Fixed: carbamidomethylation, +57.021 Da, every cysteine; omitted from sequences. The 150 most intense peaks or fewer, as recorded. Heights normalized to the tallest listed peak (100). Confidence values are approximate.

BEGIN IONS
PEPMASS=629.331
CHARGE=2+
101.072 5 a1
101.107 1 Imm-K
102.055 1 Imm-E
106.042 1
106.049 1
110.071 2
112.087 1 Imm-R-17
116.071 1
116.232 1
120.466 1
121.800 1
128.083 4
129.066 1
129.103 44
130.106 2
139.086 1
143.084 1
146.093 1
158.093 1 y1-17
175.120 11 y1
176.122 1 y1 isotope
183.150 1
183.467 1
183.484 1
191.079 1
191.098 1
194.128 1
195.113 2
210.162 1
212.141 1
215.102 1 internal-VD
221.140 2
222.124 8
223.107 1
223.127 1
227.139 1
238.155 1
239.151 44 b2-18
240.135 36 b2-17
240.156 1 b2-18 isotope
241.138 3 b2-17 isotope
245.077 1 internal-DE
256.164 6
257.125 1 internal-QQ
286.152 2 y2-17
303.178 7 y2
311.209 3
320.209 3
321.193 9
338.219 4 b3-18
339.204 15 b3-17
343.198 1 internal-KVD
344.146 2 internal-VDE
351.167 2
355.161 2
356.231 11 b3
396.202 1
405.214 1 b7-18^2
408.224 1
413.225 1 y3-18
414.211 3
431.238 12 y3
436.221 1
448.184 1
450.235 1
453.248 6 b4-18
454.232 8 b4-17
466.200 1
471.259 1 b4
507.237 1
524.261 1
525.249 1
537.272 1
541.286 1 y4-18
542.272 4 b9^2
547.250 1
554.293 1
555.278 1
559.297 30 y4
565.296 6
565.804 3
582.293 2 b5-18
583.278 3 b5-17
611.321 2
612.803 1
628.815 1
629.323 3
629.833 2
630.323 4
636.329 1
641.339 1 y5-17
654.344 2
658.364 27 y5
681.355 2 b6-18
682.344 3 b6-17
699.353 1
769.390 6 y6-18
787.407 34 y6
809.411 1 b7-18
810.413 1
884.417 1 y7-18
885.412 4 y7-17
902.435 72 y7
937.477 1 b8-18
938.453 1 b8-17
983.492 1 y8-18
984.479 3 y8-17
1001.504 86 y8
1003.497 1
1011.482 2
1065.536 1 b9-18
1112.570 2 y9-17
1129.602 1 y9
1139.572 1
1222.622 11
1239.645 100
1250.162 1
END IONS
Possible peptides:
- QKVDEVQQQR (99%)
Modifications: none
Chemical formula: C51H88N18O19
Theoretical neutral mass: 1256.6473 Da
Protein: Antitoxin (SRIMR7_13220, A0ABY3YYJ5)
Location: 21-30
Measured neutral mass: 1256.647 Da

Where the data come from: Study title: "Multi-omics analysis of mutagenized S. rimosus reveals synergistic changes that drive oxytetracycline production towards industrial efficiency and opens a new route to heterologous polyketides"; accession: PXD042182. organism=Streptomyces rimosus subsp. rimosus. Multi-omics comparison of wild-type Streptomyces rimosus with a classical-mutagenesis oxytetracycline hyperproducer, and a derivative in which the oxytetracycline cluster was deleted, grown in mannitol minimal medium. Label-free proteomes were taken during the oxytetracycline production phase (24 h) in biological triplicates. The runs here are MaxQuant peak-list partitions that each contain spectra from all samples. Conditions of this sample: material: cells. Proteolysis: trypsin. Spectrometer: Q Exactive HF. Fragments with a clear isotope pattern were recalculated as singly charged ions.